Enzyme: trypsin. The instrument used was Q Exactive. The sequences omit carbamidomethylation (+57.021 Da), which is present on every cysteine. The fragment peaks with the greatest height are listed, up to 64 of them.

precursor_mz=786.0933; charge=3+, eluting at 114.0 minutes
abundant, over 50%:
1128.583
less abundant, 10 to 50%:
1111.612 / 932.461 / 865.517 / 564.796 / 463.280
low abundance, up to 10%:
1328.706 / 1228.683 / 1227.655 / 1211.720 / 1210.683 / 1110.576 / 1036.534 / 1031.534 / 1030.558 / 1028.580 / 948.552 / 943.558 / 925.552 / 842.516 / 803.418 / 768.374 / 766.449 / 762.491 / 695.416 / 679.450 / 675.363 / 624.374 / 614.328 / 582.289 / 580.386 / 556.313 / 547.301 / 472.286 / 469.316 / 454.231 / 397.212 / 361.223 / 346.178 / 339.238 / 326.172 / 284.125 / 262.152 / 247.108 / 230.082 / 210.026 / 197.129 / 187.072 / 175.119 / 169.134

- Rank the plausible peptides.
  ADPIKVAAVYTVPVEQQWVSR (99%)

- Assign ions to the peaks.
  - 175.119: y(1) +R
- 262.152: y(2) +S
- 361.223: y(3) +V
- 547.301: y(4) +W
- 675.363: y(5) +Q
- 803.418: y(6) +Q
- 932.461: y(7) +E
- 1031.534: y(8) +V
- 1128.583: y(9) +P
- 564.796: y(9)++
- 1227.655: y(10) +V
- 614.328: y(10)++
- 1328.706: y(11) +T
- 187.072: b(2) +AD
- 284.125: b(3) +P
- 397.212: b(4) +I
- 624.374: b(6) +KV
- 695.416: b(7) +A
- 766.449: b(8) +A
- 865.517: b(9) +V
- 1028.580: b(10) +Y
- 1110.576: y(9)-H2O
- 1111.612: b(11)-H2O
- 556.313: b(11)-H2O++
- 1210.683: b(12)-H2O
- 169.134: internal VP-CO
- 197.129: internal VP
- 326.172: internal DPI
- 339.238: internal PIK
- 454.231: internal PVEQ
- 580.386: internal PIKVAA
- 582.289: internal PVEQQ
- 768.374: internal PVEQQW